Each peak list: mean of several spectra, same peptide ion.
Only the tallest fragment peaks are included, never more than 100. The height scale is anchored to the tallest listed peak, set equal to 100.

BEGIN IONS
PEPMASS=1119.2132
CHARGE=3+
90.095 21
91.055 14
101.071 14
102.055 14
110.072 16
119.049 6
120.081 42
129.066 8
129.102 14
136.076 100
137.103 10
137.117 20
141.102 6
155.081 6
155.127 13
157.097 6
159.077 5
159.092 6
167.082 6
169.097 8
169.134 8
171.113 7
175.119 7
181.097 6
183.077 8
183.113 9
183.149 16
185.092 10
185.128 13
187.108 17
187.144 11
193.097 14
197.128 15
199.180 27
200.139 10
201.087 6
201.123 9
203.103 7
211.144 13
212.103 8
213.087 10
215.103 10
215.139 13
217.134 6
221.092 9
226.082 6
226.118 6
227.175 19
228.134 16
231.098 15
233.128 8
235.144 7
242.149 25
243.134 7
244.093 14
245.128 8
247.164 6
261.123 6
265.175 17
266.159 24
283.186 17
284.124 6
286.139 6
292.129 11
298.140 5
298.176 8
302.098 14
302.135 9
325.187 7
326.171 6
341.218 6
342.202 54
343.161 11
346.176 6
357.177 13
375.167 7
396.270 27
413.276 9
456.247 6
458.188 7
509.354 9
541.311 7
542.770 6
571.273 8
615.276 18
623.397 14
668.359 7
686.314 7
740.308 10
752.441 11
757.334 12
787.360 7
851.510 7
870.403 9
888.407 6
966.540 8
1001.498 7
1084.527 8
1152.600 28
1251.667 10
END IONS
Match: LLDVPFTM(ox)ADATTLT(carb)EAGYVGEDVENIIQK(carb) (uncertain)
Assignments:
* 101.071 = immonium Q
* 102.055 = immonium E
* 120.081 = immonium F
* 136.076 = immonium Y
* 199.180 = a2
* 227.175 = b2
* 286.139 = int VGE
* 292.129 = int AGY
* 302.098 = int GED
* 341.218 = int NII
* 342.202 = b3
* 343.161 = int VEN
* 346.176 = int PFT
* 357.177 = int ENI
* 456.247 = int VENI
* 458.188 = int DVEN
* 1001.498 = y8

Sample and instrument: Organism of origin: Escherichia coli. Acquired with HCD fragmentation.